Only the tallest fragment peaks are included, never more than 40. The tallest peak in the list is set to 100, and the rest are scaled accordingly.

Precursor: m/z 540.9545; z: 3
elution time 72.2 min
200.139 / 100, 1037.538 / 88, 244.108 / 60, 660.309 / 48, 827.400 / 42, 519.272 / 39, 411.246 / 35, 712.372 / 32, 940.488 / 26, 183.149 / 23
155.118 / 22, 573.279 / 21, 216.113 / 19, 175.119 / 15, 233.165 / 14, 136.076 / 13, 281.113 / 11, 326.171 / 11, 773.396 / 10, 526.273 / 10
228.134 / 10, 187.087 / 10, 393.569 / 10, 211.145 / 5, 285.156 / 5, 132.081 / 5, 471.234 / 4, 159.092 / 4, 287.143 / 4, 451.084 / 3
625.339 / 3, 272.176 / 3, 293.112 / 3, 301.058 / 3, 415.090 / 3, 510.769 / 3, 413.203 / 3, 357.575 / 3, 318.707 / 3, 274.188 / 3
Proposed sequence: [Carbamidomethyl]-GIGWIPLDSVDHVR (likely)
Fragment assignments: 159.09 (immonium W); 175.12 (y1); 183.15 (internal IP-CO); 200.14 (a2); 211.15 (internal IP); 216.11 (internal GW-CO); 228.13 (b2); 244.11 (internal GW); 274.19 (y2); 285.16 (b3); 326.17 (internal PLD); 411.25 (y3); 413.20 (internal PLDS); 471.23 (b4); 519.27 (y9^2); 526.27 (y4); 625.34 (y5); 712.37 (y6); 827.40 (y7); 940.49 (y8); 1037.54 (y9)

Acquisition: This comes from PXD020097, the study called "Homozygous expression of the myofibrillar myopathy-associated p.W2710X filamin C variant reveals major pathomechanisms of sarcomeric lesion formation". The sample under study is from Mus musculus. The digesting enzyme was trypsin. MS instrument: Q Exactive.